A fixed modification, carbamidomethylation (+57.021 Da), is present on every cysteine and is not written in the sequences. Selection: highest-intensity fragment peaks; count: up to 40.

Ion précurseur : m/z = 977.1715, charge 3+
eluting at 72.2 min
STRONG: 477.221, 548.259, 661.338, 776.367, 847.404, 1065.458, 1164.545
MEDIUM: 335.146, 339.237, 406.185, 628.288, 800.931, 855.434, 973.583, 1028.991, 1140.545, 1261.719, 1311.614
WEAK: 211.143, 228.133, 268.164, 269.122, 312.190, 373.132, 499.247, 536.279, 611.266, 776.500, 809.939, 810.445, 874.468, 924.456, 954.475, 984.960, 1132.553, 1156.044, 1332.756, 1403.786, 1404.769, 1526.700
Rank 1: AALNEEPIKVPVAAGGTFVSMADLAAACR
P(correct): 0.99
Modified residues: only the fixed ones | Formula: C127H209N35O40S2 | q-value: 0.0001 | Source protein: NAD-dependent epimerase/dehydratase (Moth_1589, Q2RI44) | Species: Moorella thermoacetica | Measured neutral mass: 2928.493 Da | Residues the ladder does not order: A1-E5, P7-V12, G15-T17, V19-M21, C28-R29
Ion assignments:
335.15  y2
406.19  y3
477.22  y4
548.26  y5
661.34  y6
776.37  y7
847.40  y8
1164.55  y11
1311.61  y12
1526.70  y15
499.25  b5
628.29  b6
1261.72  b12
1332.76  b13
1403.79  b14
809.94  b17++
611.27  b6-NH3
800.93  b17-H2O++
874.47  b18-H2O++
211.14  PI internal
228.13  LN internal
268.16  PVA internal
339.24  PIK internal
373.13  NEE internal
810.45  b17++ 13C

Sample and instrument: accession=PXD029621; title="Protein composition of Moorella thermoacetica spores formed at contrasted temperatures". The origin of the sample is Moorella thermoacetica ATCC 39073. The study asks how sporulation temperature affects the structure and protein composition of Moorella thermoacetica spores. Spores were produced at the optimal (55 °C) or low-limit (45 °C) temperature, and total spore protein extracts were compared by label-free shotgun proteomics on three biological replicates per temperature. Sample details: strain: ATCC 39073; material: spores; treatment: sporulation at 55 °C; medium: meat liver agar; extract: total spore protein extract. Digested with trypsin. The spectra come from Exactive Plus, and fragmentation was by HCD.